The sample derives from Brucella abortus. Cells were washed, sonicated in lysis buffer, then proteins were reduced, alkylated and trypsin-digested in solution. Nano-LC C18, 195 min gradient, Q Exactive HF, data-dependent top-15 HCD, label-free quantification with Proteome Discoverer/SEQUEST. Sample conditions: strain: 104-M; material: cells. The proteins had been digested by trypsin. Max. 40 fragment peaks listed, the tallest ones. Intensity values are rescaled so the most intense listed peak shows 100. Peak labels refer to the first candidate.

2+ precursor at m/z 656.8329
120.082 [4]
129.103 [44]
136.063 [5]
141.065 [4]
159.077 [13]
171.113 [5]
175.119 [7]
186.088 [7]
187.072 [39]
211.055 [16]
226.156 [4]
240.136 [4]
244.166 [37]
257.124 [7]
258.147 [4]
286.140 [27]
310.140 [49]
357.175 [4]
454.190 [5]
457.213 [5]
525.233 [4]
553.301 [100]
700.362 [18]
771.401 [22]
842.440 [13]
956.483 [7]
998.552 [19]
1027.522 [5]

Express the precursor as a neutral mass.
Mass (neutral) 1311.651 Da, computed as (m/z − 1.00728) × 2.

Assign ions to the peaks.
{"553.301": "y5", "310.140": "internal-PPD", "129.103": "y1-H2O", "187.072": "b2", "244.166": "y2", "286.140": "b3", "771.401": "y7", "700.362": "y6", "842.440": "y8", "159.077": "a2", "956.483": "y9", "186.088": "internal-AN", "257.124": "internal-ANA", "1027.522": "y10", "171.113": "internal-VA", "454.190": "b5-NH3", "525.233": "b6-NH3", "120.082": "Imm-F", "226.156": "y2-H2O", "258.147": "a3", "357.175": "b4"}

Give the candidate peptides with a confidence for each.
GEVANAAFPPDPK
Posterior probability: 99%